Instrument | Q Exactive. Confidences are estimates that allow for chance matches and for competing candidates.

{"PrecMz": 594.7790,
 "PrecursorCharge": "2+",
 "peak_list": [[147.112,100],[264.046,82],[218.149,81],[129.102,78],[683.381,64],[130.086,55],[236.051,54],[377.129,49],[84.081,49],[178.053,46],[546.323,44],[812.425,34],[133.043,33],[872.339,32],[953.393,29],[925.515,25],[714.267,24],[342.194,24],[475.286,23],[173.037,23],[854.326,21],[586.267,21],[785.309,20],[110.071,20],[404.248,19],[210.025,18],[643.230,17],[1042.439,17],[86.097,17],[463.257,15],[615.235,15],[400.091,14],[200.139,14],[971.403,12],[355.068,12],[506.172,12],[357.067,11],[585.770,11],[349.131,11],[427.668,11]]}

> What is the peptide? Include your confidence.
- C[Carbamidomethyl]CLEHAASVAK - 99%

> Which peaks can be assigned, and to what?
* 147.112 = y1
* 218.149 = y2
* 404.248 = y4
* 475.286 = y5
* 546.323 = y6
* 683.381 = y7
* 342.194 = y7 2+
* 812.425 = y8
* 925.515 = y9
* 463.257 = y9 2+
* 264.046 = b2
* 377.129 = b3
* 506.172 = b4
* 643.230 = b5
* 714.267 = b6
* 785.309 = b7
* 872.339 = b8
* 971.403 = b9
* 1042.439 = b10
* 129.102 = y1-H2O
* 130.086 = y1-NH3
* 200.139 = y2-H2O
* 854.326 = b8-H2O
* 427.668 = b8-H2O 2+
* 953.393 = b9-H2O
* 133.043 = a1
* 236.051 = a2
* 615.235 = a5
* 585.770 = precursor-H2O 2+
* 586.267 = precursor-NH3 2+
* 84.081 = imm(K-NH3)
* 86.097 = imm(L/I)
* 110.071 = imm(H)

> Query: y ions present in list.
y1, y2, y4, y5, y6, y7, y8 and y9.

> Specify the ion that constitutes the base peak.
What appears at m/z 147.112 is y1, namely the last residue (K), charge 1+.

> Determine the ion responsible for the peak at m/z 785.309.
The peak at m/z 785.309 is assigned to b7, which represents the first 7 residues (CCLEHAA), charge 1+.